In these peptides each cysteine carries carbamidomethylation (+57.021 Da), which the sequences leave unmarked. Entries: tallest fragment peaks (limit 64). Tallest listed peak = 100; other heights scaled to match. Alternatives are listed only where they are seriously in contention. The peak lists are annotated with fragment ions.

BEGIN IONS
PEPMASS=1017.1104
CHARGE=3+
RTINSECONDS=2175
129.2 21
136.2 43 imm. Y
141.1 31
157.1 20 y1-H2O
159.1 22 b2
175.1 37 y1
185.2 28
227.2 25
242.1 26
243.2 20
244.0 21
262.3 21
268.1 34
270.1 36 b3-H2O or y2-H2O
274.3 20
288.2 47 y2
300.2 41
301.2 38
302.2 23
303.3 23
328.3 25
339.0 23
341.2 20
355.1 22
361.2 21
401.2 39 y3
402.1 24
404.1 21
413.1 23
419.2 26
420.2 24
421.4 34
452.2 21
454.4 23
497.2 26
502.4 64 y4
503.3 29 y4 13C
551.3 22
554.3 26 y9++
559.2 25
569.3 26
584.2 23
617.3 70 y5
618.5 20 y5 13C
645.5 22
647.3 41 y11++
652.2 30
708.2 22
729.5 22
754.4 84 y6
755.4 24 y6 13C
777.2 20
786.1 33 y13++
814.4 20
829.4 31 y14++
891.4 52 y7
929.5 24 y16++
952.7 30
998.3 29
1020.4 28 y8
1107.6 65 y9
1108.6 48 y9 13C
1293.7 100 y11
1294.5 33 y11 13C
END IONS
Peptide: GTEPSTDGETSEAESNYSVSEHHDTILR as its M+1 isotope [probable]
Protein match: Deoxynucleotidyltransferase terminal-interacting protein 2 (DNTTIP2, Q5QJE6)
Taxon: Homo sapiens
Order not fixed by the main ion series: G1-T2, E3-E12, A13-E14, N16-Y17, S18-V19

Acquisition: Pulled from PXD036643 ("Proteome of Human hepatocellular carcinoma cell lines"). The analysed material came from Homo sapiens. Sample conditions: run type: fraction series; strain: HCCLM3; material: cultured cells; health: hepatocellular carcinoma; medium: DMEM with 10% fetal bovine serum; extract: whole-cell lysate tryptic peptides, high-pH reversed-phase fractionated; fraction: 1. Digestion: trypsin. Instrument used: Q Exactive HF. Fragmentation used: HCD. Fragments were measured at unit resolution, so match them within 0.5 m/z.